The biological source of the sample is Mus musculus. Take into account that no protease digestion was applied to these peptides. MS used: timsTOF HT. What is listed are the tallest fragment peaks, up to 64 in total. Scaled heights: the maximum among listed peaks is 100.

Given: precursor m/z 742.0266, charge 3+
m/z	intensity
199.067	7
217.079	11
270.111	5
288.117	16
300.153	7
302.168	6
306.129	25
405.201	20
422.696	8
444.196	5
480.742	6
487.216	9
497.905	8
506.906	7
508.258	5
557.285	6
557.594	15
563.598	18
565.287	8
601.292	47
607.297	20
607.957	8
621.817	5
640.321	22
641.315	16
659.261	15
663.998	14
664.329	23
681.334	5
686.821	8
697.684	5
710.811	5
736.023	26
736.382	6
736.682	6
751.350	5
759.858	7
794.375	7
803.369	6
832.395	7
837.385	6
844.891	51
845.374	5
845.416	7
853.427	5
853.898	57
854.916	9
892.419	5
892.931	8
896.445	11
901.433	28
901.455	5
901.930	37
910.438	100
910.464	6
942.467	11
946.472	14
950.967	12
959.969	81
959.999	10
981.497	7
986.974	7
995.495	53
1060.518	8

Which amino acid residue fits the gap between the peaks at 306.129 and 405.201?
The two peaks differ by 99.072; this matches valine (V), residue mass 99.068.

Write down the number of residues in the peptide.
It has 22 residues.

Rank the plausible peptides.
AGDKDGDGKIGVEEFSTLVAES, probability 0.99

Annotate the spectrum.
{"y2-H2O": 217.079, "y3-H2O": 288.117, "internal VAE": 300.153, "y3": 306.129, "y4": 405.201, "b9^2": 422.696, "b5": 487.216, "b12^2": 557.285, "b7": 659.261, "prec-H2O^3": 736.023, "b15-NH3^2": 751.350, "b15^2": 759.858, "b16-H2O^2": 794.375, "b16^2": 803.369, "y16-NH3^2": 832.395, "b17-H2O^2": 844.891, "b17-NH3^2": 845.374, "y8": 853.427, "b17^2": 853.898, "b18-H2O^2": 901.433, "b18-NH3^2": 901.930, "b18^2": 910.438, "b19-H2O^2": 950.967, "b19^2": 959.969, "b20-NH3^2": 986.974, "b20^2": 995.495}

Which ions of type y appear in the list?
y3, y4 and y8.

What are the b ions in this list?
b5, b7, b9, b12, b15, b16, b17, b18, b19 and b20.

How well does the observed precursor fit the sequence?
Taking 742.0254 as the calculated m/z, the error equals +1.7 ppm.